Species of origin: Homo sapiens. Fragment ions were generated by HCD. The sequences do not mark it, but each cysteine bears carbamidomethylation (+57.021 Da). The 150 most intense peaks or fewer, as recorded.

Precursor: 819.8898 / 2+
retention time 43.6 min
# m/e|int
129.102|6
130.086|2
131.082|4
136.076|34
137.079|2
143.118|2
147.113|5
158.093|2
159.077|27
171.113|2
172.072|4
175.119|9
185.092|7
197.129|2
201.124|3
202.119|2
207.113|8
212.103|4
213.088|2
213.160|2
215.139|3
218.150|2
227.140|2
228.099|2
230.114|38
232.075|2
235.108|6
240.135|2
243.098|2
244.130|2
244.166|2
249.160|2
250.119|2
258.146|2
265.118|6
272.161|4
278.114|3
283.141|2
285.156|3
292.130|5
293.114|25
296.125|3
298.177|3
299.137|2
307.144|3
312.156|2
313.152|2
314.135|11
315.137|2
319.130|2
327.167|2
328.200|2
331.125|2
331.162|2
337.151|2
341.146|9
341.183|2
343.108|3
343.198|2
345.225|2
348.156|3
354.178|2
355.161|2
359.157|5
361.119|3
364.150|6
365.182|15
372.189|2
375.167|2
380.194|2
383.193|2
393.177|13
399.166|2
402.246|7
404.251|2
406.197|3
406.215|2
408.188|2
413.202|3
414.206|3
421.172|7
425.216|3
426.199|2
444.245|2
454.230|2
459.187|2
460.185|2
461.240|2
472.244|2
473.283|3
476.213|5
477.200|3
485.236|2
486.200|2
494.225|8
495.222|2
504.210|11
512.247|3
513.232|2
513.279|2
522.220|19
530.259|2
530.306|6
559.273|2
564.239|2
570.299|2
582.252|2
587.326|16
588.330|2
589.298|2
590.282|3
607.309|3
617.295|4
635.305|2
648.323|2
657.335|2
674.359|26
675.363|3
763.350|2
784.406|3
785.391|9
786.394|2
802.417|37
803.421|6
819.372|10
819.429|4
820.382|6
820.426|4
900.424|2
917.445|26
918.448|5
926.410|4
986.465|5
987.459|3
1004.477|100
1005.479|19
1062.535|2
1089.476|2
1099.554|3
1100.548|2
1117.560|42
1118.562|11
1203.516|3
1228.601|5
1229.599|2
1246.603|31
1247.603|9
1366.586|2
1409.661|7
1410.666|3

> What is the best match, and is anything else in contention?
TGAYEISDQSGGAGGLR
Confidence: 0.99

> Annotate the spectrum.
a2: 131.082
imm(Y): 136.076
imm(Y) 13C: 137.079
int. GL-CO: 143.118
y1-NH3: 158.093
b2: 159.077
int. GL: 171.113
y1: 175.119
int. IS: 201.124
a3: 202.119
int. AY-CO: 207.113
b3-H2O: 212.103
b3: 230.114
int. AY: 235.108
int. YE-CO: 265.118
int. GAY: 292.130
int. YE: 293.114
y3-NH3: 328.200
int. SDQ: 331.125
y3: 345.225
int. AYE: 364.150
a4: 365.182
b4-H2O: 375.167
b4: 393.177
y4: 402.246
int. YEI: 406.197
int. GAYE: 421.172
y5: 473.283
y11-NH3^2+: 494.225
b5-H2O: 504.210
y6-NH3: 513.279
b5: 522.220
y6: 530.306
y7-NH3: 570.299
y7: 587.326
y7 13C: 588.330
a6: 607.309
b6-H2O: 617.295
b6: 635.305
y8-NH3: 657.335
y8: 674.359
y8 13C: 675.363
y9-H2O: 784.406
y9-NH3: 785.391
y9-NH3 13C: 786.394
y9: 802.417
y9 13C: 803.421
y10-NH3: 900.424
y10: 917.445
y10 13C: 918.448
y11-H2O: 986.465
y11: 1004.477
y11 13C: 1005.479
y12-H2O: 1099.554
y12-H2O 13C: 1100.548
y12: 1117.560
y12 13C: 1118.562
y13-H2O: 1228.601
y13-H2O 13C: 1229.599
y13: 1246.603
y13 13C: 1247.603
y14: 1409.661
y14 13C: 1410.666

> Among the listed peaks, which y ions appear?
y1, y3, y4, y5, y6, y7, y8, y9, y10, y11, y12, y13 and y14.

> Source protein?
Transmembrane emp24 domain-containing protein 10 (TMED10, P49755), residues 55 to 71.